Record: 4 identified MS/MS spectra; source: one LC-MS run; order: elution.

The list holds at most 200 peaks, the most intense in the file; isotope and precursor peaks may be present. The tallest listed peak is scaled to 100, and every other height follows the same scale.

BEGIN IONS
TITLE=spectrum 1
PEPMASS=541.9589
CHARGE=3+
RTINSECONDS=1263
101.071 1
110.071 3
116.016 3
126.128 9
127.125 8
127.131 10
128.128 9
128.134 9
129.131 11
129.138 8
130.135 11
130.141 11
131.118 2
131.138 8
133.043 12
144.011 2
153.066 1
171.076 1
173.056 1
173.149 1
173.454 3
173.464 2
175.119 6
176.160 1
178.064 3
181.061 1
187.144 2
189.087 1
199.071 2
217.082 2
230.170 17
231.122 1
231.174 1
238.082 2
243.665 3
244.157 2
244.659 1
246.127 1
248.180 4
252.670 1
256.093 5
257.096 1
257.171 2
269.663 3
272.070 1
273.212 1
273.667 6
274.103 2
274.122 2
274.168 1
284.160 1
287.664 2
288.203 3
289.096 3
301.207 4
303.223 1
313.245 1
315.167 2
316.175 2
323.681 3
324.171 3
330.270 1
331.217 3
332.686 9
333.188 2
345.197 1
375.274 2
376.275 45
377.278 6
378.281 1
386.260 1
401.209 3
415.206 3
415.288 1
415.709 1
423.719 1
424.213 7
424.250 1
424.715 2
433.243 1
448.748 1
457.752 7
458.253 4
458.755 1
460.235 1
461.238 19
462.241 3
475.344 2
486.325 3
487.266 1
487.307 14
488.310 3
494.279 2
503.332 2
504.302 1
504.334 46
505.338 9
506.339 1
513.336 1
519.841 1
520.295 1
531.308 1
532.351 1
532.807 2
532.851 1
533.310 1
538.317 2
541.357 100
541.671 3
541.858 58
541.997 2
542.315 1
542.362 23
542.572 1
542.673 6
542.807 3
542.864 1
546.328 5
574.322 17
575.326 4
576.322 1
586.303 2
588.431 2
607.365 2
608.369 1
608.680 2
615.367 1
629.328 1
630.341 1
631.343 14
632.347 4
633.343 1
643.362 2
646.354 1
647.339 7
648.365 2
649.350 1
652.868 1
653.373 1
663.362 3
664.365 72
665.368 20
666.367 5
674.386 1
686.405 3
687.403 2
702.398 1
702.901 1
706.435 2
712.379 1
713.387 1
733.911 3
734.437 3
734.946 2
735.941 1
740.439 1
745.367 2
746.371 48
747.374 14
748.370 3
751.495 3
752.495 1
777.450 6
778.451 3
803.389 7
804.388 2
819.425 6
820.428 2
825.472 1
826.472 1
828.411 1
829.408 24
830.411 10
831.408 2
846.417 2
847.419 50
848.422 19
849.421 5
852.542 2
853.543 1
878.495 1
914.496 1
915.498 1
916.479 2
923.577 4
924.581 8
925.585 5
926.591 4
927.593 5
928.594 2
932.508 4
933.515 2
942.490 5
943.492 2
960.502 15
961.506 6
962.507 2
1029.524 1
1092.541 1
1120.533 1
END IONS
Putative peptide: (tmt)-AC(cam)IGDTLC(cam)QK(tmt)
How sure: 99%
Also possible: nothing close
Theoretical neutral mass: 1622.8526 Da | Protein's organism: Homo sapiens | Neutral mass: 1622.855 Da
What each peak is: 101.071 immonium Q | 126.128 tag reporter | 127.125 tag reporter | 127.131 tag reporter | 128.128 tag reporter | 128.134 tag reporter | 129.131 tag reporter | 129.138 tag reporter | 130.135 tag reporter | 130.141 tag reporter | 131.138 tag reporter | 133.043 immonium C(cam) | 173.056 int. GD | 189.087 int. DT-CO | 199.071 int. DT-H2O | 217.082 int. DT | 230.170 cleaved tag | 231.174 cleaved tag+i | 244.157 y2-NH3²⁺ | 244.659 y2-NH3²⁺+i | 246.127 int. C(cam)I-CO | 252.670 y2²⁺ | 256.093 int. GDT-H2O | 257.096 int. GDT-H2O+i | 273.212 a1 | 274.103 int. GDT | 274.122 int. C(cam)I | 289.096 int. C(cam)Q | 301.207 b1 | 324.171 y3-NH3²⁺ | 332.686 y3²⁺ | 333.188 y3²⁺+i | 376.275 y1 | 377.278 y1+i | 378.281 y1+2i | 433.243 a2 | 461.238 b2 | 462.241 b2+i | 486.325 y2-H2O | 487.307 y2-NH3 | 488.310 y2-NH3+i | 504.334 y2 | 505.338 y2+i | 506.339 y2+2i | 546.328 a3 | 574.322 b3 | 575.326 b3+i | 631.343 b4 | 632.347 b4+i | 646.354 y3-H2O | 647.339 y3-NH3 | 664.365 y3 | 665.368 y3+i | 666.367 y3+2i | 746.371 b5 | 747.374 b5+i | 748.370 b5+2i | 777.450 y4 | 778.451 y4+i | 819.425 a6 | 820.428 a6+i | 829.408 b6-H2O | 830.411 b6-H2O+i | 831.408 b6-H2O+2i | 847.419 b6 | 848.422 b6+i | 849.421 b6+2i | 878.495 y5 | 932.508 a7 | 933.515 a7+i | 942.490 b7-H2O | 943.492 b7-H2O+i | 960.502 b7 | 961.506 b7+i | 962.507 b7+2i | 1092.541 a8 | 1120.533 b8

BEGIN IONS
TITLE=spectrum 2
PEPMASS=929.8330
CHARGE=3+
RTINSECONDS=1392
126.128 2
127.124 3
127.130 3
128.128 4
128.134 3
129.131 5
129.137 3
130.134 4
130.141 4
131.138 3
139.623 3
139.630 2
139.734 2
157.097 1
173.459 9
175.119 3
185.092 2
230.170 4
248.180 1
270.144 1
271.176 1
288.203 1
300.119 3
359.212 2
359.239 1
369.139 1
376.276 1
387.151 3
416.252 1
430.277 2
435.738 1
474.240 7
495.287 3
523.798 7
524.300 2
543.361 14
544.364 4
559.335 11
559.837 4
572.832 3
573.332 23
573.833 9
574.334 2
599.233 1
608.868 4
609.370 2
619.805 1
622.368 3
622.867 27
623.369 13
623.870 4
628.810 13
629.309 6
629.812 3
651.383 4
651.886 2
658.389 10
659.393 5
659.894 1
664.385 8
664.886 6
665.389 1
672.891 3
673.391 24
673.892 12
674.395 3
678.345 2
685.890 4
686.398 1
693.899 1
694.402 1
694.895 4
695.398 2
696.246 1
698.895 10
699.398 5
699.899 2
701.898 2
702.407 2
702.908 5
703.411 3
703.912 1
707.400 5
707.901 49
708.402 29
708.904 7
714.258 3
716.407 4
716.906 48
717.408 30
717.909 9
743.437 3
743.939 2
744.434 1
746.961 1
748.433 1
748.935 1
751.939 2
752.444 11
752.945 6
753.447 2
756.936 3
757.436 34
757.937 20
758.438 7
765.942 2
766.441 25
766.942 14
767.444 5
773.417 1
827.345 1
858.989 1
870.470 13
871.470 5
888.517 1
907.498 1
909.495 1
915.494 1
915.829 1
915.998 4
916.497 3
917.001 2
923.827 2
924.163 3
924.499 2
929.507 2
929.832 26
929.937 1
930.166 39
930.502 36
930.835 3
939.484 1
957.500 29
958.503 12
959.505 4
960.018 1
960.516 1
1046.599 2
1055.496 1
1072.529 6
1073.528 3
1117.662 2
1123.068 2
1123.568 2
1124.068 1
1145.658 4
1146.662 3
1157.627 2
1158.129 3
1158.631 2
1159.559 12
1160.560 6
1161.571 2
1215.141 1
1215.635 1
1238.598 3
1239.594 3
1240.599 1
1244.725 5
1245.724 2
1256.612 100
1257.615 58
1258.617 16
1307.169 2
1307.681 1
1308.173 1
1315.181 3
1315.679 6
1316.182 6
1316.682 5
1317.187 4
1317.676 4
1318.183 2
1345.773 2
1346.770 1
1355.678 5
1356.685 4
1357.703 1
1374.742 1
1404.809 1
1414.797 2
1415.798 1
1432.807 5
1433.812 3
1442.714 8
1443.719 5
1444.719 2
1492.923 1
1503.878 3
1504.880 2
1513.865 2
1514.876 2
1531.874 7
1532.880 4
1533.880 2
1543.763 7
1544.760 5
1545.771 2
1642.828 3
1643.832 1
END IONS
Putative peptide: (tmt)-EDK(tmt)GTGVVTSVPSDSPDDIAALR
How sure: 99%
Also possible: nothing close
Theoretical neutral mass: 2786.4704 Da | Protein's organism: Homo sapiens | Neutral mass: 2786.477 Da
What each peak is: 126.128 tag reporter | 127.124 tag reporter | 127.130 tag reporter | 128.128 tag reporter | 128.134 tag reporter | 129.131 tag reporter | 129.137 tag reporter | 130.134 tag reporter | 130.141 tag reporter | 131.138 tag reporter | 157.097 int. GV | 175.119 y1 | 185.092 int. PS | 230.170 cleaved tag | 271.176 y2-NH3 | 288.203 y2 | 300.119 int. PSD | 359.212 b1 | 359.239 y3 | 387.151 int. PSDS | 416.252 b3²⁺ | 430.277 y4 | 435.738 y8²⁺ | 474.240 b2 | 495.287 b5²⁺ | 523.798 b6²⁺ | 524.300 b6²⁺+i | 543.361 y5 | 544.364 y5+i | 573.332 b7²⁺ | 573.833 b7²⁺+i | 574.334 b7²⁺+2i | 599.233 int. PSDSPD | 619.805 y12-H2O²⁺ | 622.867 b8²⁺ | 623.369 b8²⁺+i | 623.870 b8²⁺+2i | 628.810 y12²⁺ | 629.309 y12²⁺+i | 629.812 y12²⁺+2i | 658.389 y6 | 659.393 y6+i | 664.385 b9-H2O²⁺ | 664.886 b9-H2O²⁺+i | 665.389 b9-H2O²⁺+2i | 673.391 b9²⁺ | 673.892 b9²⁺+i | 674.395 b9²⁺+2i | 678.345 y13²⁺ | 707.901 b10-H2O²⁺ | 708.402 b10-H2O²⁺+i | 708.904 b10-H2O²⁺+2i | 716.906 b10²⁺ | 717.408 b10²⁺+i | 717.909 b10²⁺+2i | 757.436 b11-H2O²⁺ | 757.937 b11-H2O²⁺+i | 758.438 b11-H2O²⁺+2i | 766.441 b11²⁺ | 766.942 b11²⁺+i | 767.444 b11²⁺+2i | 773.417 y7 | 870.470 y8 | 871.470 y8+i | 888.517 b4 | 915.998 b14²⁺ | 916.497 b14²⁺+i | 917.001 b14²⁺+2i | 923.827 precursor-H2O³⁺ | 924.163 precursor-H2O³⁺+i | 924.499 precursor-H2O³⁺+2i | 929.832 precursor³⁺ | 930.166 precursor³⁺+i | 930.502 precursor³⁺+2i | 930.835 precursor³⁺+3i | 939.484 y9-H2O | 957.500 y9 | 958.503 y9+i | 959.505 y9+2i | 960.516 y9+3i | 1055.496 y10-NH3 | 1072.529 y10 | 1073.528 y10+i | 1117.662 a7 | 1123.068 b18²⁺ | 1123.568 b18²⁺+i | 1124.068 b18²⁺+2i | 1145.658 b7 | 1146.662 b7+i | 1157.627 y21²⁺ | 1158.129 y21²⁺+i | 1158.631 y21²⁺+2i | 1159.559 y11 | 1160.560 y11+i | 1161.571 y11+2i | 1238.598 y12-H2O | 1239.594 y12-H2O+i | 1240.599 y12-H2O+2i | 1244.725 b8 | 1245.724 b8+i | 1256.612 y12 | 1257.615 y12+i | 1258.617 y12+2i | 1345.773 b9 | 1346.770 b9+i | 1355.678 y13 | 1356.685 y13+i | 1404.809 a10 | 1414.797 b10-H2O | 1415.798 b10-H2O+i | 1432.807 b10 | 1433.812 b10+i | 1442.714 y14 | 1443.719 y14+i | 1444.719 y14+2i | 1503.878 a11 | 1504.880 a11+i | 1513.865 b11-H2O | 1514.876 b11-H2O+i | 1531.874 b11 | 1532.880 b11+i | 1533.880 b11+2i | 1543.763 y15 | 1544.760 y15+i | 1545.771 y15+2i | 1642.828 y16 | 1643.832 y16+i

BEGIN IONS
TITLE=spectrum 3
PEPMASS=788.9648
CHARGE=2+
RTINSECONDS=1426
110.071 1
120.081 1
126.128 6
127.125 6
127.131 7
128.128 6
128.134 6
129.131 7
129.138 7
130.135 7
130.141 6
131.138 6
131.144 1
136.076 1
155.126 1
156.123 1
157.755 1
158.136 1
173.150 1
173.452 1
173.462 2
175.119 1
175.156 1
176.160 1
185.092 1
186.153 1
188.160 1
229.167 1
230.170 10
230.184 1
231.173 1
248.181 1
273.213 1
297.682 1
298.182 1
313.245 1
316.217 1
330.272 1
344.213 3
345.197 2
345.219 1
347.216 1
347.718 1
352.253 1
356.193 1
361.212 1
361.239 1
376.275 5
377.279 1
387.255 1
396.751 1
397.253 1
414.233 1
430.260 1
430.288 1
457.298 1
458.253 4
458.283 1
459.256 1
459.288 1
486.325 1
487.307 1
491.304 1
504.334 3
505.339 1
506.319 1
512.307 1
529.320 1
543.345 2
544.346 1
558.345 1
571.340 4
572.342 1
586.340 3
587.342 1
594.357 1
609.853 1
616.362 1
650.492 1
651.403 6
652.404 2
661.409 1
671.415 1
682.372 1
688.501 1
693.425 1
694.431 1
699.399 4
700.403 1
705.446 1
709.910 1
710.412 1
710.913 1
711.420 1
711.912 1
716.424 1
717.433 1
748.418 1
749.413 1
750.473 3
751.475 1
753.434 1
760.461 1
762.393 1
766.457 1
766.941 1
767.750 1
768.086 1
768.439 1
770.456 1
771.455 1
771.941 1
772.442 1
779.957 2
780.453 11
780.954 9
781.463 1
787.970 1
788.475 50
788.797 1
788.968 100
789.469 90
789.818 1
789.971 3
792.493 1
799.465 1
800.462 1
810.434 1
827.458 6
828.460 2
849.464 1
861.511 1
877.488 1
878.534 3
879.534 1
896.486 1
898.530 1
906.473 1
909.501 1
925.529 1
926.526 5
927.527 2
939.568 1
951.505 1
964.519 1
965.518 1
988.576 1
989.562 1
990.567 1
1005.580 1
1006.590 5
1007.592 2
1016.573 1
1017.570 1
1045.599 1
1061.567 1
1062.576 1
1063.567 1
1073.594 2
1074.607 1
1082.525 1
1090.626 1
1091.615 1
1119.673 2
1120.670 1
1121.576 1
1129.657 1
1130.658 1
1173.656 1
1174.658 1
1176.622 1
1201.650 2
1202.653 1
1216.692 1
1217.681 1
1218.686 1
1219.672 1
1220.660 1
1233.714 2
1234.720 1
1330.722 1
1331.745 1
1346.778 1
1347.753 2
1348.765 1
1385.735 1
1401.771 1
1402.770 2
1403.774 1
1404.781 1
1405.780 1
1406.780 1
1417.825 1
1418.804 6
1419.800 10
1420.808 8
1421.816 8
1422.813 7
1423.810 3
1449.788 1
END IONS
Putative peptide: (tmt)-NNIQQVFQK(tmt)
How sure: 99%
Also possible: nothing close
Theoretical neutral mass: 1575.9139 Da | Protein's organism: Homo sapiens | Neutral mass: 1575.915 Da
What each peak is: 120.081 immonium F | 126.128 tag reporter | 127.125 tag reporter | 127.131 tag reporter | 128.128 tag reporter | 128.134 tag reporter | 129.131 tag reporter | 129.138 tag reporter | 130.135 tag reporter | 130.141 tag reporter | 131.138 tag reporter | 131.144 tag reporter | 230.170 cleaved tag | 231.173 cleaved tag+i | 316.217 a1 | 344.213 b1 | 345.219 b1+i | 356.193 int. NIQ | 376.275 y1 | 377.279 y1+i | 430.260 a2 | 458.253 b2 | 459.256 b2+i | 486.325 y2-H2O | 487.307 y2-NH3 | 504.334 y2 | 505.339 y2+i | 543.345 a3 | 544.346 a3+i | 571.340 b3 | 572.342 b3+i | 651.403 y3 | 652.404 y3+i | 682.372 b4-NH3 | 699.399 b4 | 700.403 b4+i | 750.473 y4 | 751.475 y4+i | 779.957 precursor-H2O²⁺ | 780.453 precursor-NH3²⁺ | 780.954 precursor-NH3²⁺+i | 781.463 precursor-NH3²⁺+2i | 788.968 precursor²⁺ | 789.469 precursor²⁺+i | 789.971 precursor²⁺+2i | 799.465 a5 | 800.462 a5+i | 810.434 b5-NH3 | 827.458 b5 | 828.460 b5+i | 861.511 y5-NH3 | 878.534 y5 | 879.534 y5+i | 898.530 a6 | 909.501 b6-NH3 | 926.526 b6 | 927.527 b6+i | 989.562 y6-NH3 | 990.567 y6-NH3+i | 1006.590 y6 | 1007.592 y6+i | 1045.599 a7 | 1073.594 b7 | 1074.607 b7+i | 1119.673 y7 | 1120.670 y7+i | 1173.656 a8 | 1174.658 a8+i | 1201.650 b8 | 1202.653 b8+i | 1216.692 y8-NH3 | 1233.714 y8 | 1234.720 y8+i

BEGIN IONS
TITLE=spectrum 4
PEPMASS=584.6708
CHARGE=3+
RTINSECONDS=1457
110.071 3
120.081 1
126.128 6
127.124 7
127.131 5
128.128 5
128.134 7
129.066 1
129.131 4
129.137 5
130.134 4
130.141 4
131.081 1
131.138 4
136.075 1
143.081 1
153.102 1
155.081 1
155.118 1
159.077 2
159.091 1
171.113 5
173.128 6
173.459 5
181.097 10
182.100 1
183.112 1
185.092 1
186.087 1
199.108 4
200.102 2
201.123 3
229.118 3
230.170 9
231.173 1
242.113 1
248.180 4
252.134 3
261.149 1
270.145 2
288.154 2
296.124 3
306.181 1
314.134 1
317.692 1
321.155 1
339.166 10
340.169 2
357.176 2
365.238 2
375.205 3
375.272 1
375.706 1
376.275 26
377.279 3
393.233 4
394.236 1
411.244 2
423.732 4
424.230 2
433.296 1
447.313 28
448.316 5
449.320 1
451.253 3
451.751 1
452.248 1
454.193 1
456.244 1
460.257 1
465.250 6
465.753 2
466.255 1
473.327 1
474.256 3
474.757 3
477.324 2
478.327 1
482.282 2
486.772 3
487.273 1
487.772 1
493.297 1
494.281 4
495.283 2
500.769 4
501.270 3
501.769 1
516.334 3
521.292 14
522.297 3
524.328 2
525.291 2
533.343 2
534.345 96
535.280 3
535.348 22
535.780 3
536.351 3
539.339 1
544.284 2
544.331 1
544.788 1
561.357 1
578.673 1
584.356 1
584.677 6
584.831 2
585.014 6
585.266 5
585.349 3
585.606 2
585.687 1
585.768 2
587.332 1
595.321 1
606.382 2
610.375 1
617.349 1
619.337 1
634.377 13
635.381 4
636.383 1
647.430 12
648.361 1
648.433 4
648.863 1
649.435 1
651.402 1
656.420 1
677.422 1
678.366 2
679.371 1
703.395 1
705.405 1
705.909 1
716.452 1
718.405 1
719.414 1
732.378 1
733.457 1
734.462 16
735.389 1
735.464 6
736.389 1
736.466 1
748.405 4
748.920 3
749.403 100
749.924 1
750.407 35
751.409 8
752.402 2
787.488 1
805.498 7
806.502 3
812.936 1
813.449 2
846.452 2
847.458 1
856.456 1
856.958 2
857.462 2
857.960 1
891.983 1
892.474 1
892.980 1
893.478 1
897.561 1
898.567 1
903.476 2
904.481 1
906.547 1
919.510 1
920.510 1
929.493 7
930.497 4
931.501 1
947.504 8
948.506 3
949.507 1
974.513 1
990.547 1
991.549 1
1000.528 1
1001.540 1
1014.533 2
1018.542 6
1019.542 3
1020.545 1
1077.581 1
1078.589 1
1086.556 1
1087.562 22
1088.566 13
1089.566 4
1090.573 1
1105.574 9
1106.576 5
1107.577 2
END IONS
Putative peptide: (tmt)-YQLDPTASISAK(tmt)
How sure: 99%
Also possible: nothing close
Theoretical neutral mass: 1750.9871 Da | Protein's organism: Homo sapiens | Neutral mass: 1750.991 Da
What each peak is: 126.128 tag reporter | 127.124 tag reporter | 127.131 tag reporter | 128.128 tag reporter | 128.134 tag reporter | 129.131 tag reporter | 129.137 tag reporter | 130.134 tag reporter | 130.141 tag reporter | 131.081 int. AS-CO | 131.138 tag reporter | 136.075 immonium Y | 159.077 int. AS | 171.113 int. PT-CO | 173.128 int. SI-CO | 181.097 int. PT-H2O | 182.100 int. PT-H2O+i | 183.112 int. SI-H2O | 199.108 int. PT | 201.123 int. SI | 229.118 int. LD | 230.170 cleaved tag | 231.173 cleaved tag+i | 252.134 int. PTA-H2O | 270.145 int. PTA | 288.154 int. SIS | 296.124 int. DPT-H2O | 314.134 int. DPT | 357.176 int. QLD | 365.238 a1 | 376.275 y1 | 377.279 y1+i | 393.233 b1 | 394.236 b1+i | 411.244 y10³⁺ | 447.313 y2 | 448.316 y2+i | 449.320 y2+2i | 493.297 a2 | 516.334 y3-H2O | 521.292 b2 | 522.297 b2+i | 534.345 y3 | 535.348 y3+i | 536.351 y3+2i | 606.382 a3 | 617.349 b3-NH3 | 634.377 b3 | 635.381 b3+i | 636.383 b3+2i | 647.430 y4 | 648.433 y4+i | 649.435 y4+2i | 716.452 y5-H2O | 732.378 b4-NH3 | 734.462 y5 | 735.464 y5+i | 736.466 y5+2i | 749.403 b4 | 750.407 b4+i | 751.409 b4+2i | 787.488 y6-H2O | 805.498 y6 | 806.502 y6+i | 846.452 b5 | 847.458 b5+i | 906.547 y7 | 919.510 a6 | 920.510 a6+i | 929.493 b6-H2O | 930.497 b6-H2O+i | 931.501 b6-H2O+2i | 947.504 b6 | 948.506 b6+i | 949.507 b6+2i | 990.547 a7 | 991.549 a7+i | 1000.528 b7-H2O | 1001.540 b7-H2O+i | 1018.542 b7 | 1019.542 b7+i | 1020.545 b7+2i | 1077.581 a8 | 1078.589 a8+i | 1087.562 b8-H2O | 1088.566 b8-H2O+i | 1089.566 b8-H2O+2i | 1090.573 b8-H2O+3i | 1105.574 b8 | 1106.576 b8+i | 1107.577 b8+2i

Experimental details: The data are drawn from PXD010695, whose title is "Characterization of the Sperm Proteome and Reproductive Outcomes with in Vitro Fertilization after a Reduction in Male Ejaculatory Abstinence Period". Sample source (organism): Homo sapiens. The study asks why semen from a short ejaculatory abstinence gives better sperm quality and IVF outcomes. Normal men gave a semen sample after 3–7 days of abstinence and a second one after 1–3 hours, and sperm proteomes and protein lysine modifications were compared between the two abstinence periods. Sample details: material: sperm from semen; clinical group: normal. Digestion of the proteins employed trypsin. Spectra were recorded on Orbitrap Fusion using HCD fragmentation.